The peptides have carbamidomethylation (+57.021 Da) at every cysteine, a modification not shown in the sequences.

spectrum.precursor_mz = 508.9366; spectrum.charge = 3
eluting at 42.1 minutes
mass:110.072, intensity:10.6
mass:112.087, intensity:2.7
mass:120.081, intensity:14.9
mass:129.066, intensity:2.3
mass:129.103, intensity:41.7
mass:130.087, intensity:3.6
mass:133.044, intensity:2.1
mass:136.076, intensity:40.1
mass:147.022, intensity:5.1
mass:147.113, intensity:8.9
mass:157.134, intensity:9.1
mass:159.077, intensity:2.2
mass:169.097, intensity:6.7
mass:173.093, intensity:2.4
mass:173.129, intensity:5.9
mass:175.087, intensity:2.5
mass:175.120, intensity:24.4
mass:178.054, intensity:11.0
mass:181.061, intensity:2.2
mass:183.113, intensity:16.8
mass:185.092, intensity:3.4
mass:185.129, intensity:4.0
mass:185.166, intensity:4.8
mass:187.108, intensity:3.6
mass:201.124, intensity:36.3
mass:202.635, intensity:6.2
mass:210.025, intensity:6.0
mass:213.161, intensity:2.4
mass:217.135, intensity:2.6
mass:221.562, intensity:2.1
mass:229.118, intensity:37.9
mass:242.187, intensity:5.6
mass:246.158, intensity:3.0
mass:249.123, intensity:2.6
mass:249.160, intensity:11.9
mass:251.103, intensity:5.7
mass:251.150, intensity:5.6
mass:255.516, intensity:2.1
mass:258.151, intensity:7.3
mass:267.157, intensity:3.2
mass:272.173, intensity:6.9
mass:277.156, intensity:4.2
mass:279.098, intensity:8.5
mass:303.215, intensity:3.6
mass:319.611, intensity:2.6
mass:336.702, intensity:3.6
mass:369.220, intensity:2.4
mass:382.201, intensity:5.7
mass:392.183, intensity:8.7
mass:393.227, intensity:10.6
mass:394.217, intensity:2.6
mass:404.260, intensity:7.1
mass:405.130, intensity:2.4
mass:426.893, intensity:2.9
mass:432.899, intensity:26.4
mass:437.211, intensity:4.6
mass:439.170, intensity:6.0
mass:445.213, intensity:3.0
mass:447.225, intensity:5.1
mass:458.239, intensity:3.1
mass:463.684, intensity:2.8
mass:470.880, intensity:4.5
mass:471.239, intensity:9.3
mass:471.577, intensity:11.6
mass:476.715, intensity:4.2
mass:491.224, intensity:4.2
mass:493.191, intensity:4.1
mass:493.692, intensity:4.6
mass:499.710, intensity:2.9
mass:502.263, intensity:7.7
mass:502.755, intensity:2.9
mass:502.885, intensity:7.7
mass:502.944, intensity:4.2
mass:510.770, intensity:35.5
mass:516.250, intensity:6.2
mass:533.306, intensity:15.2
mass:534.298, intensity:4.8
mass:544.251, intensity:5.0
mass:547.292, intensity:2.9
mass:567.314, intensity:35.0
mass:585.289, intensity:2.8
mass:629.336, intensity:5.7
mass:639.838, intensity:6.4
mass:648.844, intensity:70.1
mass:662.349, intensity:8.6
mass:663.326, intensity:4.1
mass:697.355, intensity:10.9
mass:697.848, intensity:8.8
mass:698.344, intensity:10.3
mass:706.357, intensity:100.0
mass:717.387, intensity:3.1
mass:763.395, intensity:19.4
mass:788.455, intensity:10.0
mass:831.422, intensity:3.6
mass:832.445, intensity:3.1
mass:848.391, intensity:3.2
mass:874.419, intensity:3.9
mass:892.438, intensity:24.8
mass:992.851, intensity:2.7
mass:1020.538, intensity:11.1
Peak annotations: 175.120 -> y1, 303.215 -> y2, 404.260 -> y3, 202.635 -> y3^2, 533.306 -> y4, 267.157 -> y4^2, 662.349 -> y5, 763.395 -> y6, 382.201 -> y6^2, 892.438 -> y7, 1020.538 -> y8, 510.770 -> y8^2, 567.314 -> y9^2, 648.844 -> y10^2, 432.899 -> y10^3, 706.357 -> y11^2, 471.239 -> y11^3, 229.118 -> b2, 392.183 -> b3, 258.151 -> y4-H2O^2, 639.838 -> y10-H2O^2, 697.355 -> y11-H2O^2, 697.848 -> y11-NH3^2, 201.124 -> a2, 242.187 -> int LK, 249.160 -> int YL-CO, 251.103 -> int DY-CO, 277.156 -> int YL, 279.098 -> int DY, 112.087 -> imm R-NH3, 136.076 -> imm Y, 471.577 -> y11^3 isotope, 698.344 -> y11-NH3^2 isotope
Possible sequences:
* LDYLKETEETKR (0.99)
Molecular formula: C66H109N17O24
Theoretical neutral mass: 1523.7831 Da
Explained intensity: 64%
Backbone bonds with an ion: 11 of 11
Source protein: ATP synthase subunit b (WBGene00089743, A0A454Y653)
Precursor neutral mass: 1523.788 Da
Order not shown by the fragments: none

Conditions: Species in the dataset: Caenorhabditis briggsae and Pristionchus pacificus. The study tests whether the nematode GTSF-1 binds the RNA-dependent RNA polymerase RRF-3, rather than PIWI, across nematode species, and maps the binding domain. Immunoprecipitation with mass spectrometry of GTSF-1 from gravid adult lysates of C. briggsae and P. pacificus was compared with rabbit IgG control pull-downs or gtsf-1 deletion animals, with 4 biological replicates. Experimental condition: material: whole animals (gravid adults); genotype: wild type; treatment: IgG control (rabbit IgG); time: adult; extract: immunoprecipitation. Digestion enzyme: trypsin. Spectra from Q Exactive Plus, fragmentation method HCD.